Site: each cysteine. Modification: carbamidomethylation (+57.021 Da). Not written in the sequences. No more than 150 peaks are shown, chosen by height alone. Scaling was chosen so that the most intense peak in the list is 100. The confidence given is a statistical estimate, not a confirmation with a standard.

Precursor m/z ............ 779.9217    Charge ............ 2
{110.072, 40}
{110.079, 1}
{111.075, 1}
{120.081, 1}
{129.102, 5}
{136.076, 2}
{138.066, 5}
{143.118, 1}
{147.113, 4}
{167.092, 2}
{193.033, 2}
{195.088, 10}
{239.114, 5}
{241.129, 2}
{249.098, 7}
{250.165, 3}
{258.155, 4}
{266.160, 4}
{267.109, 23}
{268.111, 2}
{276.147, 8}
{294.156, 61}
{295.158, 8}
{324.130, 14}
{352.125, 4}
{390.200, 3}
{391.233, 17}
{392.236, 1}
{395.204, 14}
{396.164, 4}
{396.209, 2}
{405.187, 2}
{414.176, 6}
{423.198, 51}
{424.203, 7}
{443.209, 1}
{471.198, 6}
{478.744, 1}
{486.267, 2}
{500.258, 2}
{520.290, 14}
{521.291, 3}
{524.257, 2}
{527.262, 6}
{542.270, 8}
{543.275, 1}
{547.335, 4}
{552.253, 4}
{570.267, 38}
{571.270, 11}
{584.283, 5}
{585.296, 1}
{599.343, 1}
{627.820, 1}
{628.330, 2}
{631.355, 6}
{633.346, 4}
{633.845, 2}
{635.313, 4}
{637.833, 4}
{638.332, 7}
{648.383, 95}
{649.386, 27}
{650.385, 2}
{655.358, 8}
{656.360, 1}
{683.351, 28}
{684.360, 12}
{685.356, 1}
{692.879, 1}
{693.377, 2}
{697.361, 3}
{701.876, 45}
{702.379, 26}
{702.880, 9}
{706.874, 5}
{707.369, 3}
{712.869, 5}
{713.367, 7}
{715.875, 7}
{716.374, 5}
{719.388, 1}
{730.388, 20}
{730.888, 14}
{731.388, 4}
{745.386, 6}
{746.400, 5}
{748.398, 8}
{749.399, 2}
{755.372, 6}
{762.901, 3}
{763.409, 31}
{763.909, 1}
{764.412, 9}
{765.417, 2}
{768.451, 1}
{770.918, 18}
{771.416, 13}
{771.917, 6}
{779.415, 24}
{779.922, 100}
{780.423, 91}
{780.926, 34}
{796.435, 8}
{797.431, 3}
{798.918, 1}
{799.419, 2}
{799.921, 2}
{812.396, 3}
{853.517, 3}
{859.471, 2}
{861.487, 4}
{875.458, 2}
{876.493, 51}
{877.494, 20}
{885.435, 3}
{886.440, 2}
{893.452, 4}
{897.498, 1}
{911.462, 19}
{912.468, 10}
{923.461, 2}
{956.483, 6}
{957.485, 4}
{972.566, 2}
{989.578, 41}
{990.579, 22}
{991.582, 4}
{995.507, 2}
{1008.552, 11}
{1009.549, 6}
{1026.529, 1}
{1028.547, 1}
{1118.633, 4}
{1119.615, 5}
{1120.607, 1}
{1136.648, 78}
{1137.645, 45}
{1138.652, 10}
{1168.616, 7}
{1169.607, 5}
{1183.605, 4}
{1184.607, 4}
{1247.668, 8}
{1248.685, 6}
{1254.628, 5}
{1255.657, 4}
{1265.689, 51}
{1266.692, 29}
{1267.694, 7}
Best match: VGHEFILDTRPFK (99%)
Elemental formula: C73H111N19O19 | Calculated mass: 1557.8304 Da | Error: -1.0 ppm | Explained intensity: 79% | From protein: Glycine dehydrogenase (decarboxylating), mitochondrial (GLDC, P23378) | Protein's organism: Homo sapiens
Ion assignments: y1 at 147.113, y3 at 391.233, y4 at 547.335, y5 at 648.383, y6 at 763.409, y7 at 876.493, y8 at 989.578, y9 at 1136.648, y11^2 at 701.876, y12^2 at 730.388, b3 at 294.156, b4 at 423.198, b5 at 570.267, b6 at 683.351, b7 at 796.435, b8 at 911.462, b10 at 1168.616, b12^2 at 706.874, y5-NH3 at 631.355, y7-NH3 at 859.471, y9-H2O at 1118.633, y9-NH3 at 1119.615, y11-H2O^2 at 692.879, b3-H2O at 276.147, b4-H2O at 405.187, b5-H2O at 552.253, b8-H2O at 893.452, a2 at 129.102, a3 at 266.160, a4 at 395.204, a5 at 542.270, a6 at 655.358, precursor-H2O^2 at 770.918, precursor^2 at 779.922, int GH-CO at 167.092, int GH at 195.088, int HE-CO at 239.114, int HE-H2O at 249.098, int TR at 258.155, int HE at 267.109, int GHE at 324.130, int EFI at 390.200, int HEF-H2O at 396.164, int HEF at 414.176, int GHEF at 471.198, int LDTR at 486.267, int HEFI at 527.262, H immonium at 110.072, F immonium at 120.081, H immonium iso1 at 111.075, int HE iso1 at 268.111, b3 iso1 at 295.158, y3 iso1 at 392.236, a4 iso1 at 396.209, b4 iso1 at 424.203, a5 iso1 at 543.275, b5 iso1 at 571.270, y5 iso1 at 649.386, y5 iso2 at 650.385, a6 iso1 at 656.360, b6 iso1 at 684.360, y11-H2O^2 iso1 at 693.377, y11^2 iso1 at 702.379, y11^2 iso2 at 702.880, b12^2 iso1 at 707.369, y12^2 iso1 at 730.888, y12^2 iso2 at 731.388, y6 iso1 at 764.412, y6 iso2 at 765.417, precursor-H2O^2 iso1 at 771.416, precursor-H2O^2 iso2 at 771.917, precursor^2 iso1 at 780.423, precursor^2 iso2 at 780.926, y7 iso1 at 877.494, b8 iso1 at 912.468, y8 iso1 at 990.579, y8 iso2 at 991.582, y9 iso1 at 1137.645, y9 iso2 at 1138.652

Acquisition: Biological source: Homo sapiens. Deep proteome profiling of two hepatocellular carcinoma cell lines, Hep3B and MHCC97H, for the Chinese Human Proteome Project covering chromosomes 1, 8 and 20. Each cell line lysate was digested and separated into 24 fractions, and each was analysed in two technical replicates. Sample details: run type: fraction series; strain: Hep3B; material: cells; health: hepatocellular carcinoma; method: Q Exactive, data-dependent LC-MS/MS; fraction: fraction 12. The experiment used HCD for fragmentation.